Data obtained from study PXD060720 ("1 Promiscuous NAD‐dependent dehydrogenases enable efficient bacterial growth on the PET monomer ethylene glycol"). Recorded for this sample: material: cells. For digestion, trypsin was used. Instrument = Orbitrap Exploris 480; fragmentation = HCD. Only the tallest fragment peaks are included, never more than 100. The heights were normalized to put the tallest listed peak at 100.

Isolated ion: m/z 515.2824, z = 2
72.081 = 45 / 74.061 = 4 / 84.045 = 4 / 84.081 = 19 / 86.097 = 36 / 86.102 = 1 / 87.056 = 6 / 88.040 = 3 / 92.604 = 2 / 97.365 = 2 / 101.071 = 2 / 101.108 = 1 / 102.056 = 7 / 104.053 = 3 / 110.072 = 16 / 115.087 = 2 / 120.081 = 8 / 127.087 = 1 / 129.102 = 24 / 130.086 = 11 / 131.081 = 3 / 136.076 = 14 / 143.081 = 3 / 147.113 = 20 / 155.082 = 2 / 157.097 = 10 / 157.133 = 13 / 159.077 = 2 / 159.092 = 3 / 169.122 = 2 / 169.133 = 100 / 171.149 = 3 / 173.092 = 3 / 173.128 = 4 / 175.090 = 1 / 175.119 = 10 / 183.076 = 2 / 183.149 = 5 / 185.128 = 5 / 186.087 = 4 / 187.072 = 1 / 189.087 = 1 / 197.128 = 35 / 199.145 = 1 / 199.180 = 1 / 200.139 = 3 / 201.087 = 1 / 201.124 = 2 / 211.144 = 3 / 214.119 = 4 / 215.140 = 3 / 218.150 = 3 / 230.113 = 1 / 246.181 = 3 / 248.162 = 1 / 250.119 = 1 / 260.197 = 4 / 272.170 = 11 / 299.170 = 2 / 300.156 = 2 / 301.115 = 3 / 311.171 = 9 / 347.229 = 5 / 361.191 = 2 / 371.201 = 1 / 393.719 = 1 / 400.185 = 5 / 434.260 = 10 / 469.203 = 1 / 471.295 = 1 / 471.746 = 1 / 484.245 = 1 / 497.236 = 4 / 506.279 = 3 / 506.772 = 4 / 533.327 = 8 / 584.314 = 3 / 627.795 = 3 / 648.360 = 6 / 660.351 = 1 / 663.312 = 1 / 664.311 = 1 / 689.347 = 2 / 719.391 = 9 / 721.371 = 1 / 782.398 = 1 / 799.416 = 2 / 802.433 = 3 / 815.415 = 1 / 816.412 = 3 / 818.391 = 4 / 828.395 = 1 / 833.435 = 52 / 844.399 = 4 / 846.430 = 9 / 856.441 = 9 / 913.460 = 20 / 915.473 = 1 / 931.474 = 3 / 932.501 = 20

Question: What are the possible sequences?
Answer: {"PVNADVSSLK": "99%"}

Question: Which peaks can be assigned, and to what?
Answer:
72.08  V immonium
84.08  K-NH3 immonium
86.10  L/I immonium
87.06  N immonium
88.04  D immonium
101.11  K immonium
129.10  y1-H2O
130.09  y1-NH3
147.11  y1
159.08  int(AD-CO)
169.13  a2
173.13  int(SL-CO)
186.09  int(NA)
187.07  int(AD)
197.13  b2
201.12  int(SL)
214.12  int(VN)
260.20  y2
301.12  int(NAD)
311.17  b3
347.23  y3
400.19  int(VNAD)
434.26  y4
497.24  b5
506.28  precursor-H2O++
506.77  precursor-NH3++
533.33  y5
648.36  y6
719.39  y7
816.41  y8-NH3
833.44  y8
915.47  y9-NH3
932.50  y9

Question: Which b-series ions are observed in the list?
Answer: b2, b3 and b5.